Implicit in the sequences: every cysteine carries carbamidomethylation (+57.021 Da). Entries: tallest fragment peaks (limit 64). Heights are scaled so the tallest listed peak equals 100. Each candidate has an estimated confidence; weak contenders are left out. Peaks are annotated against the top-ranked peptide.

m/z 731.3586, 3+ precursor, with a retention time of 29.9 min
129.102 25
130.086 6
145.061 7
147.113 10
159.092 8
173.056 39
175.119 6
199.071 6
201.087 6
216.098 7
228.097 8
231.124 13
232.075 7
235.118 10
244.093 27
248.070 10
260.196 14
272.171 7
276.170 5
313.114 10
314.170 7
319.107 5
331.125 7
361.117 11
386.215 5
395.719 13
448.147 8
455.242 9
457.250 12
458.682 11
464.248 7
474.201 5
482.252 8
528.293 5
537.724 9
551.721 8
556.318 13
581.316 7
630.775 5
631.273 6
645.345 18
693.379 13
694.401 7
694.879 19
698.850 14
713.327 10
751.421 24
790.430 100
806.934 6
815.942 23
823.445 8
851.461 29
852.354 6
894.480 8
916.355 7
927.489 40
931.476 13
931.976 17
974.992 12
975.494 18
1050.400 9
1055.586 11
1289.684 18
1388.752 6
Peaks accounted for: [(175.119, "y(1)"), (272.171, "y(2)"), (386.215, "y(3)"), (457.250, "y(4)"), (556.318, "y(5)"), (693.379, "y(6)"), (790.430, "y(7)"), (395.719, "y(7)++"), (927.489, "y(8)"), (464.248, "y(8)++"), (1055.586, "y(9)"), (528.293, "y(9)++"), (1289.684, "y(11)"), (645.345, "y(11)++"), (1388.752, "y(12)"), (694.879, "y(12)++"), (751.421, "y(13)++"), (815.942, "y(14)++"), (851.461, "y(15)++"), (931.476, "y(16)++"), (974.992, "y(17)++"), (173.056, "b(2)"), (244.093, "b(3)"), (331.125, "b(4)"), (806.934, "y(14)-H2O++"), (313.114, "b(4)-H2O"), (145.061, "a(2)"), (216.098, "a(3)"), (201.087, "int AE"), (232.075, "int CA"), (235.118, "int HP"), (248.070, "int SC"), (276.170, "int FK"), (314.170, "int AEL"), (319.107, "int ASC"), (361.117, "int CAE"), (448.147, "int SCAE"), (474.201, "int CAEL"), (931.976, "y(16)++ M+1"), (975.494, "y(17)++ M+1")]
Putative IDs: {"DGASCAELVSFKHPHVANPR": "almost certain, 99%"}
Modified residues: only the fixed ones | Elemental formula: C94H146N30O29S | Precursor error: -2.4 ppm | Source protein: PCI domain-containing protein 2 (PCID2, Q5JVF3) | Species: Homo sapiens | Observed mass: 2191.054 Da

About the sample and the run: The sample was taken from Homo sapiens. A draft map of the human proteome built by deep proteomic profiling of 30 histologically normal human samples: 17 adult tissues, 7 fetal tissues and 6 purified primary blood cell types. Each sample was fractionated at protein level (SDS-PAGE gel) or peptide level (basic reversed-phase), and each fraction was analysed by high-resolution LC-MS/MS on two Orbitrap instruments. Conditions of this sample: clinical group: histologically normal; time: fetal; material: testis; extract: basic reversed-phase peptide fractionation; method: basic reversed-phase fractionation, LTQ Orbitrap Elite; fraction: 03. Proteins were cut into peptides with trypsin. The peptide ions were fragmented by HCD.